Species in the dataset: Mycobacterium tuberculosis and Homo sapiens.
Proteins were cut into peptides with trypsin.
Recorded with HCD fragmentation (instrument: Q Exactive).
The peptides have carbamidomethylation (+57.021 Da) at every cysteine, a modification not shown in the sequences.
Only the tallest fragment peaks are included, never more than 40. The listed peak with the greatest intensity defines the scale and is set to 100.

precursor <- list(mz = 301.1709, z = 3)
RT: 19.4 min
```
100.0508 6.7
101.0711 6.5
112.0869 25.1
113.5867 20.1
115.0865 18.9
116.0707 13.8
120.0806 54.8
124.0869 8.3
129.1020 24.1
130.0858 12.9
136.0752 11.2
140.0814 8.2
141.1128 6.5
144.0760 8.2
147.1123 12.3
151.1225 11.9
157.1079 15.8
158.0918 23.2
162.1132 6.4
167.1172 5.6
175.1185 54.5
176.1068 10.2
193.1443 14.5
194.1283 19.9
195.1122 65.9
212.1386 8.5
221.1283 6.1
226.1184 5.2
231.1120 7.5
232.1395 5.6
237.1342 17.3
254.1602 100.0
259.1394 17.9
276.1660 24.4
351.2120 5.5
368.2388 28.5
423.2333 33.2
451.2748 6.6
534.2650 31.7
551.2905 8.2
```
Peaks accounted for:
- y1, 175.1185
- y2, 276.1660
- y3, 423.2333
- y4, 551.2905
- b2, 254.1602
- b3, 351.2120
- y1-H2O, 157.1079
- y1-NH3, 158.0918
- y2-NH3, 259.1394
- y4-NH3, 534.2650
- b2-NH3, 237.1342
- int. PP-CO, 167.1172
- int. PP, 195.1122
- int. PQ, 226.1184
- Imm-Q, 101.0711
- Imm-R-NH3, 112.0869
- Imm-F, 120.0806
Putative peptide: RPPQFTR 99%
PTMs: none | Molecular formula: C40H64N14O10 | Monoisotopic mass: 900.4930 Da | Share of listed intensity explained: 64% | Bonds covered: 5 of 6 | Species: Homo sapiens | Observed mass: 900.491 Da | Specificity: one end was not made by the enzyme